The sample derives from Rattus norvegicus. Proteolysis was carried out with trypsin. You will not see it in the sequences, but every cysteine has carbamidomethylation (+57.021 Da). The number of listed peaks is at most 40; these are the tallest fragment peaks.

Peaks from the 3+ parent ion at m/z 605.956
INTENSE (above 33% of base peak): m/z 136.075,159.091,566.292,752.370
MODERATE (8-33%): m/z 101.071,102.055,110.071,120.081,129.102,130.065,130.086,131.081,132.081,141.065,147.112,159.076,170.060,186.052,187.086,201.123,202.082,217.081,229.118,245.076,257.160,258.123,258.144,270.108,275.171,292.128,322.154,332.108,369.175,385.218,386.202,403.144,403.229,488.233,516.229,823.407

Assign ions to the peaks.
y1 147.112, y2 275.171, y3 403.229, y4 566.292, y5 752.370, y6 823.407, b2 159.076, b4 403.144, b5 516.229, y1-18 129.102, y1-17 130.086, y2-18 257.160, y2-17 258.144, y3-18 385.218, y3-17 386.202, b2-18 141.065, b3-18 270.108, a2 131.081, a5 488.233, internal DI-28 201.123, internal SN 202.082, internal SE 217.081, internal DI 229.118, internal ED 245.076, internal AW 258.123, internal YQ 292.128, internal SED 332.108, imm(Q) 101.071, imm(E) 102.055, imm(Y) 136.075, imm(W) 159.091

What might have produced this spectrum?
ASEDIYSNLAWYQQK [0.99]